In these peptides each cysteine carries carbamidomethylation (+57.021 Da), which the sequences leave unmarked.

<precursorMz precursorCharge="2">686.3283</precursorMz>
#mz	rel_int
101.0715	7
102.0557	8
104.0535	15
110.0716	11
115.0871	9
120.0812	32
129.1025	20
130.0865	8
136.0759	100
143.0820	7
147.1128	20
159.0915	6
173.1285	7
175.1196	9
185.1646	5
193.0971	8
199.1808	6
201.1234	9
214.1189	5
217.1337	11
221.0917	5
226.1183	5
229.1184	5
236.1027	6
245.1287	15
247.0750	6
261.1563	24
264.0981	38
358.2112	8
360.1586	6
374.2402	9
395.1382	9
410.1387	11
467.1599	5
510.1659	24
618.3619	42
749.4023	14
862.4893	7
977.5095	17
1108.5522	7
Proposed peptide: (+43.01)-GYMDLMPFINK
Assignment confidence: 99%
Alternatives: none in contention
PTMs: carbamylation on the N-terminus
Formula: C62H94N14O17S2
Theoretical neutral mass: 1370.6363 Da
Share of listed intensity explained: 82%
Backbone bonds with an ion: 8 of 10
Taxon: Homo sapiens
Measured neutral mass: 1370.642 Da
Stretches of unproven order: G1-Y2, P7-F8
Annotated peaks:
147.1128  y1
261.1563  y2
374.2402  y3
618.3619  y5
749.4023  y6
862.4893  y7
977.5095  y8
1108.5522  y9
264.0981  b2
395.1382  b3
510.1659  b4
129.1025  y1-H2O
130.0865  y1-NH3
236.1027  a2
201.1234  int. DL-CO
217.1337  int. PF-CO
229.1184  int. DL
245.1287  int. PF
247.0750  int. MD
358.2112  int. PFI
360.1586  int. MDL
410.1387  int. YMD
104.0535  M immonium
120.0812  F immonium
136.0759  Y immonium

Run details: The sample is from Homo sapiens. Sample conditions: material: cell line; strain: TOV112DR. The digestion used trypsin. Note that fragmentation was by HCD.